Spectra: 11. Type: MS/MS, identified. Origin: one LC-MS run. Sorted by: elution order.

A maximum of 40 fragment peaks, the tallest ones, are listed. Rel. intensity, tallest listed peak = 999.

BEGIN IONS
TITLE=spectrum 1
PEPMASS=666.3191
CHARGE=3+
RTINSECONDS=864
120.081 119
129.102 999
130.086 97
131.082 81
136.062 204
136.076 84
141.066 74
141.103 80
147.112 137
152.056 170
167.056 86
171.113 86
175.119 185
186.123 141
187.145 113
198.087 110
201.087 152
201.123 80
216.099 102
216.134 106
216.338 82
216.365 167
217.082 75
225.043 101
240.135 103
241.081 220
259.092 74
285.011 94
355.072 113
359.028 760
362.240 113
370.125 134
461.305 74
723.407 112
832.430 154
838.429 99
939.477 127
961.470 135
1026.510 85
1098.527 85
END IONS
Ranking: {"IGKADDEGNASTDFDVSKK": "very likely, 90%"}
Modifications: none
Calculated mass: 1995.9385 Da
Matched intensity: 35%
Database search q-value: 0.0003
Measured neutral mass: 1995.935 Da
Marked peaks: y1-H2O at 129.102, y1 at 147.112, y8 at 939.477, immonium F at 120.081, y3 at 362.240, y6 at 723.407, y7 at 838.429, y1-NH3 at 130.086, b2 at 171.113, y9 at 1026.510, b3-H2O++ at 141.103, y4 at 461.305

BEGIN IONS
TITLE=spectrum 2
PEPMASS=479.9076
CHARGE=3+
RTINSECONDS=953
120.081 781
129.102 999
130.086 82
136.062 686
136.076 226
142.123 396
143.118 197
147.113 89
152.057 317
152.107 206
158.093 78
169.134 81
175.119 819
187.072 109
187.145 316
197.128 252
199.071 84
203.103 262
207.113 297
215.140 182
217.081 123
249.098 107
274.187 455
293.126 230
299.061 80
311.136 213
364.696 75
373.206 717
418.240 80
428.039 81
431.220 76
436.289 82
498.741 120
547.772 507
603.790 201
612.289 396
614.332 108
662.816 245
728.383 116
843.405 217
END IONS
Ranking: {"LTESFDNGRGSVR": "near certain, 99%"}
Modifications: none
Calculated mass: 1436.7008 Da
Matched intensity: 53%
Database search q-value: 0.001
Measured neutral mass: 1436.701 Da
Marked peaks: y1 at 175.119, immonium F at 120.081, y7++ at 373.206, y10++ at 547.772, y2 at 274.187, y11++ at 612.289, a2 at 187.145, b2-H2O at 197.128, y12++ at 662.816, y8-NH3 at 843.405, b2 at 215.140, int. ES at 217.081, y7-NH3 at 728.383, y6-NH3 at 614.332, int. ES-H2O at 199.071, y4 at 418.240, y1-NH3 at 158.093, b4 at 431.220, y7-NH3++ at 364.696

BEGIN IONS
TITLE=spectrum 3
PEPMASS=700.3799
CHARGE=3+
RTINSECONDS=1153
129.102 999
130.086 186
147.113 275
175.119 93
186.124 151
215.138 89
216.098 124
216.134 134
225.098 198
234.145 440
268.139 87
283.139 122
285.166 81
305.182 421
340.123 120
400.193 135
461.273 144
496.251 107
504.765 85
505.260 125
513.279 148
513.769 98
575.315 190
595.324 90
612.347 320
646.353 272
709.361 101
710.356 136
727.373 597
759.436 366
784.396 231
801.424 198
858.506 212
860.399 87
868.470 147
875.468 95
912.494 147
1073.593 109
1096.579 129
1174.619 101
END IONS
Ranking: {"QRDIVDGKNSQVLANGVASK": "near certain, 99%"}
Modifications: none
Calculated mass: 2098.1131 Da
Matched intensity: 81%
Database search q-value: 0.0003
Measured neutral mass: 2098.118 Da
Marked peaks: y1-H2O at 129.102, b6 at 727.373, y2 at 234.145, y3 at 305.182, y8 at 759.436, b5 at 612.347, y1 at 147.113, y7 at 646.353, b7 at 784.396, y9 at 858.506, y6 at 575.315, y1-NH3 at 130.086, int. GK at 186.124, b4 at 513.279, b8 at 912.494, y5 at 461.273, b3 at 400.193, y2-H2O at 216.134, b9-NH3++ at 505.260, int. SQ at 216.098, y11 at 1073.593, b4-NH3 at 496.251, b6-H2O at 709.361, b9++ at 513.769, b5-NH3 at 595.324, b2-NH3 at 268.139, b9-H2O++ at 504.765, b2 at 285.166

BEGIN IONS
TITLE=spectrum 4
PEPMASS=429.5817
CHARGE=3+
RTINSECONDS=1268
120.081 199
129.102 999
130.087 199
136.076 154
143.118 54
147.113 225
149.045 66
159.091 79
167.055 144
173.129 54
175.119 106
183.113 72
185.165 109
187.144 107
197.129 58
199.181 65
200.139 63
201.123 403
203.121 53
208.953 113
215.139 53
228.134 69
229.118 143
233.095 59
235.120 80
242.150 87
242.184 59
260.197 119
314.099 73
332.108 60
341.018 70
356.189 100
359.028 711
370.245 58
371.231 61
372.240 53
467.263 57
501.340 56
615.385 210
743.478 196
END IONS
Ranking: {"VESDIKNLQIK": "near certain, 99%"}
Modifications: none
Calculated mass: 1285.7242 Da
Matched intensity: 51%
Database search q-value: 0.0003
Measured neutral mass: 1285.723 Da
Marked peaks: y1-H2O at 129.102, a2 at 201.123, y1 at 147.113, y5 at 615.385, y1-NH3 at 130.087, y6 at 743.478, b2 at 229.118, y2 at 260.197, int. ESD-H2O at 314.099, y3-NH3 at 371.231, int. ESD at 332.108, y2-H2O at 242.184, y3-H2O at 370.245, y4 at 501.340, y6++ at 372.240

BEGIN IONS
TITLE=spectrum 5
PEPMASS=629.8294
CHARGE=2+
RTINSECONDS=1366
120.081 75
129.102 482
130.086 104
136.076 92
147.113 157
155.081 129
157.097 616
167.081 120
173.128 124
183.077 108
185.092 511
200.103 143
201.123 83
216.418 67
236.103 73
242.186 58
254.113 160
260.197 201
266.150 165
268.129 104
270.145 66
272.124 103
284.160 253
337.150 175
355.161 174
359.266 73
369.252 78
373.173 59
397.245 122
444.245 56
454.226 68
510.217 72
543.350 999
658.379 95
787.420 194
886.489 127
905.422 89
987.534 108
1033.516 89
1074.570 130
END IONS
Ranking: {"SPSTVEDPSVLK": "near certain, 99%"}
Modifications: none
Calculated mass: 1257.6452 Da
Matched intensity: 79%
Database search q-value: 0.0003
Measured neutral mass: 1257.644 Da
Marked peaks: y5 at 543.350, a2 at 157.097, b2 at 185.092, y1-H2O at 129.102, int. PSV at 284.160, y2 at 260.197, y7 at 787.420, b4-H2O at 355.161, int. PSV-H2O at 266.150, b3-H2O at 254.113, y1 at 147.113, y10 at 1074.570, y8 at 886.489, int. TV-CO at 173.128, int. PSVL at 397.245, b2-H2O at 167.081, y9 at 987.534, y1-NH3 at 130.086, b3 at 272.124, y6 at 658.379, int. TV at 201.123, y3 at 359.266, b5-H2O at 454.226, b4 at 373.173, y2-H2O at 242.186

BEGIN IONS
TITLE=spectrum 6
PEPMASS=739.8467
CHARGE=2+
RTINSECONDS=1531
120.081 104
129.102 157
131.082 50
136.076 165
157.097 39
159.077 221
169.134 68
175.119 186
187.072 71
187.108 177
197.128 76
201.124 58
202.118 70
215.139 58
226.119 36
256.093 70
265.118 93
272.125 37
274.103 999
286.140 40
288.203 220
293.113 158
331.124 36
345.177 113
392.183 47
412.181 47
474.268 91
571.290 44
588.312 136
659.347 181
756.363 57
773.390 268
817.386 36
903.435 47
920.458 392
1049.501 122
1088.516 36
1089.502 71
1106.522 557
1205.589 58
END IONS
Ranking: {"TGDVGEFNANGEIR": "near certain, 99%"}
Modifications: none
Calculated mass: 1477.6797 Da
Matched intensity: 78%
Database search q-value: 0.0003
Measured neutral mass: 1477.679 Da
Marked peaks: b3 at 274.103, y10 at 1106.522, y8 at 920.458, y7 at 773.390, b2 at 159.077, y2 at 288.203, y1 at 175.119, y6 at 659.347, int. VG-CO at 129.102, y5 at 588.312, y9 at 1049.501, immonium F at 120.081, y4 at 474.268, int. GE at 187.072, y10-NH3 at 1089.502, b3-H2O at 256.093, y11 at 1205.589, y7-NH3 at 756.363, a2 at 131.082, b5-H2O at 412.181, y8-NH3 at 903.435, int. VGE at 286.140, int. VG at 157.097, int. GDV at 272.125, y10-H2O at 1088.516

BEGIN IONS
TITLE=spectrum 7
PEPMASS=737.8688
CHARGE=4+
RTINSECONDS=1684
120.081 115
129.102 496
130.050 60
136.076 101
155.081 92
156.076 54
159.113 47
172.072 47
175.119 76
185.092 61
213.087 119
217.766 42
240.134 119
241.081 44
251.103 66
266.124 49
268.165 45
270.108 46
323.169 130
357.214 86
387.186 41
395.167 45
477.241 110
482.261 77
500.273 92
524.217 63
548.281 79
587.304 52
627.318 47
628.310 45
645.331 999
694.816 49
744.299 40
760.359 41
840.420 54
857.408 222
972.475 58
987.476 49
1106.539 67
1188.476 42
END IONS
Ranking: {"(ac)-SEKLSKNFETLQLHAGHEPDPATNSR": "very likely, 90%"}
Modifications: acetylation on the N-terminus
Calculated mass: 2947.4424 Da
Matched intensity: 61%
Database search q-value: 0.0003
Measured neutral mass: 2947.446 Da
Marked peaks: y6 at 645.331, y8 at 857.408, y6++ at 323.169, int. PD at 213.087, immonium F at 120.081, y4 at 477.241, b4 at 500.273, y5 at 548.281, b4-H2O at 482.261, y1 at 175.119, b3-H2O++ at 185.092, b1 at 130.050, b5 at 587.304, int. HAG at 266.124, y13++ at 694.816, y6-H2O at 627.318, int. AGHE at 395.167, y6-NH3 at 628.310, b2-H2O at 241.081, b3 at 387.186, y7 at 760.359

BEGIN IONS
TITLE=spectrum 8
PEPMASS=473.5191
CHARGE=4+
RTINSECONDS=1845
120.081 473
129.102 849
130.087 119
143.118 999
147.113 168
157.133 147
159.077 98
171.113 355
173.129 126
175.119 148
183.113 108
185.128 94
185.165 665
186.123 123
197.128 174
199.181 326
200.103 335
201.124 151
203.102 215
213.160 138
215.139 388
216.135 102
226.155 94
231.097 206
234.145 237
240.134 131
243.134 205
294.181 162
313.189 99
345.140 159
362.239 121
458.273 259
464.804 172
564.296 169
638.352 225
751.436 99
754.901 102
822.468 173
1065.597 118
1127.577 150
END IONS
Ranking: {"AVLVTENVDKAIFEKSK": "near certain, 99%"}
Modifications: none
Calculated mass: 1890.0462 Da
Matched intensity: 47%
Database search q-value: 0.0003
Measured neutral mass: 1890.047 Da
Marked peaks: a2 at 143.118, y1-H2O at 129.102, immonium F at 120.081, b2 at 171.113, y2 at 234.145, y5 at 638.352, y7 at 822.468, y1 at 147.113, int. TEN at 345.140, y3 at 362.239, y1-NH3 at 130.087, y9 at 1065.597, y13++ at 754.901, y2-H2O at 216.135, y6 at 751.436

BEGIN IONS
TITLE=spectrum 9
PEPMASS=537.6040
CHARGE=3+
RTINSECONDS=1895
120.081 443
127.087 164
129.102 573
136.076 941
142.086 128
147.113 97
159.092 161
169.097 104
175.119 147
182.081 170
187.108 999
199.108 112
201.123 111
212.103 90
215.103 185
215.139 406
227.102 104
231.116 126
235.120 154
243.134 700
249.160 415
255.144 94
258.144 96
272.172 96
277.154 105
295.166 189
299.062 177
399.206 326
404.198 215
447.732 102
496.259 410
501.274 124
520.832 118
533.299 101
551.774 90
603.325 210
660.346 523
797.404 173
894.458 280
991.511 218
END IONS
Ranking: {"DVYIEPPHGPYAPR": "near certain, 99%"}
Modifications: none
Calculated mass: 1609.7889 Da
Matched intensity: 69%
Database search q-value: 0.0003
Measured neutral mass: 1609.790 Da
Marked peaks: a2 at 187.108, immonium Y at 136.076, int. IE at 243.134, y6 at 660.346, int. YI-CO at 249.160, y9++ at 496.259, int. IE-CO at 215.139, y7++ at 399.206, y8 at 894.458, y9 at 991.511, y5 at 603.325, b2 at 215.103, y7 at 797.404, int. PH at 235.120, y1 at 175.119, int. EP-CO at 199.108, int. YI at 277.154, int. AP at 169.097, int. EP at 227.102, y8++ at 447.732, y2 at 272.172, y2-NH3 at 255.144, y10-H2O++ at 551.774

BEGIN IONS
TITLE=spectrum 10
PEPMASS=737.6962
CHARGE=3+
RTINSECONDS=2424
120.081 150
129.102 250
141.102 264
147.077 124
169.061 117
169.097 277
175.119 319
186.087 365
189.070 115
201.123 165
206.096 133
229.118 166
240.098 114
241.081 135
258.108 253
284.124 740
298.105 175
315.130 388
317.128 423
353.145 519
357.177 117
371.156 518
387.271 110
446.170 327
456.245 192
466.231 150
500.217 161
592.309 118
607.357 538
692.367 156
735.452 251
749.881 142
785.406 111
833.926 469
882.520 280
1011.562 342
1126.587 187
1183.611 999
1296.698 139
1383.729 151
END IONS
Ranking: {"MGQEVPADSIGDEFKGYIVR": "near certain, 99%"}
Modifications: none
Calculated mass: 2210.0678 Da
Matched intensity: 82%
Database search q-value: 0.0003
Measured neutral mass: 2210.067 Da
Marked peaks: y10 at 1183.611, int. PAD at 284.124, y5 at 607.357, int. PADS at 371.156, y15++ at 833.926, b3 at 317.128, int. GQE at 315.130, int. GQ at 186.087, y8 at 1011.562, b4 at 446.170, y1 at 175.119, y7 at 882.520, int. PA at 169.097, int. PA-CO at 141.102, int. QE at 258.108, y6 at 735.452, y9 at 1126.587, int. EV at 229.118, int. SI at 201.123, y12++ at 692.367, y12 at 1383.729, immonium F at 120.081, y13++ at 749.881, y11 at 1296.698, y10++ at 592.309, int. QEV at 357.177, b2 at 189.070, int. QE-H2O at 240.098, y14++ at 785.406, y3 at 387.271

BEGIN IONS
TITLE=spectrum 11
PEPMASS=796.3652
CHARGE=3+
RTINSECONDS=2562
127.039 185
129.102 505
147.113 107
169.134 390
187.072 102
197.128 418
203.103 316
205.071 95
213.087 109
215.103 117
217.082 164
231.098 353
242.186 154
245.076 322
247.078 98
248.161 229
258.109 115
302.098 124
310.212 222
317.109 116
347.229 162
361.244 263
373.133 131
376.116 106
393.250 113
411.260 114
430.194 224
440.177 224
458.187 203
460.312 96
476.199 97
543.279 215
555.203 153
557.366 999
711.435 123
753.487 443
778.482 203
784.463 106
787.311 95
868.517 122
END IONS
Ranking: {"EAAGEDVDMEVDEEDPVPVLTK": "very likely, 90%"}
Modifications: none
Calculated mass: 2386.0734 Da
Matched intensity: 54%
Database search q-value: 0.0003
Measured neutral mass: 2386.074 Da
Marked peaks: y5 at 557.366, y1-H2O at 129.102, y7 at 753.487, y3 at 361.244, y2 at 248.161, a5 at 430.194, b5-H2O at 440.177, int. PVL at 310.212, b5 at 458.187, b6-H2O at 555.203, int. AGED at 373.133, int. GED at 302.098, y8 at 868.517, int. AGE at 258.109, int. PVLT at 411.260, int. PVPV at 393.250, y1 at 147.113, int. DME at 376.116, y4 at 460.312, b8 at 787.311

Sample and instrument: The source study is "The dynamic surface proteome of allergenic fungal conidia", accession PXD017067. Conditions of this sample: organism: Alternaria alternata; material: resting conidia. The peptides come from proteins digested with trypsin. Instrument | Q Exactive.